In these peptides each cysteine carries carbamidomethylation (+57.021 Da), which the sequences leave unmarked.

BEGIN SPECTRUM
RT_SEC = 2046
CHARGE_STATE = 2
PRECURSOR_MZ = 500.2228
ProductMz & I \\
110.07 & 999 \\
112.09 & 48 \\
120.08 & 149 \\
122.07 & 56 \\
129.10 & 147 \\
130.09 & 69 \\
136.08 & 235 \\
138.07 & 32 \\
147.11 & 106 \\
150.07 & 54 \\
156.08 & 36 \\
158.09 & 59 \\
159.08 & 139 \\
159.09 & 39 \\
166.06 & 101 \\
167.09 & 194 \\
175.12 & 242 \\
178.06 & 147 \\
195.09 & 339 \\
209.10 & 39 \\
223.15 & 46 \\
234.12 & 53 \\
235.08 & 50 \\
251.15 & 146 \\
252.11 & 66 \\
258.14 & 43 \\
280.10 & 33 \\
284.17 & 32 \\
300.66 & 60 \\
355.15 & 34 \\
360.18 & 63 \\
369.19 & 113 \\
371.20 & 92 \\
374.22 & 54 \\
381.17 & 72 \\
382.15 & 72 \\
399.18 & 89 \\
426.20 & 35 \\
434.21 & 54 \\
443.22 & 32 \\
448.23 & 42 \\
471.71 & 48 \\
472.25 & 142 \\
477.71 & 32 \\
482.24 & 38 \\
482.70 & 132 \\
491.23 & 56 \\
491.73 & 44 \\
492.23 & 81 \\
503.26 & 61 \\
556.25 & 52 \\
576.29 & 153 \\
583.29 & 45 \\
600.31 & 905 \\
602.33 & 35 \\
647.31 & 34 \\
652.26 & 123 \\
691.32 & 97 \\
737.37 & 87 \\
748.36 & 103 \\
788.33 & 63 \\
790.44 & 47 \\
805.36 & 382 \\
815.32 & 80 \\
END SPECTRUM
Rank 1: GHNDQSWR
How sure: 0.99
Lower-ranked matches: -
Mods: none
Calculated monoisotopic mass: 998.4318 Da
Order not shown by the fragments: S6-W7
What each peak is: imm H = 110.07 | imm R-NH3 = 112.09 | y1-NH3 = 158.09 | imm W = 159.09 | a2 = 167.09 | y1 = 175.12 | b2 = 195.09 | y3 = 448.23 | y7++ = 471.71 | y4 = 576.29 | y5 = 691.32 | y6-NH3 = 788.33 | y6 = 805.36
Likely also present: FNHPEQAR (2+, m/z 499.74): b3 = 399.18 | y4 = 503.26 | y5 = 600.31 | y6 = 737.37

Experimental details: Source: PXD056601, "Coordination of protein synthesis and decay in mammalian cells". Species: Mus musculus. For digestion, trypsin was used. Mass spectrometer: Orbitrap Exploris 480. Fragmentation method: HCD.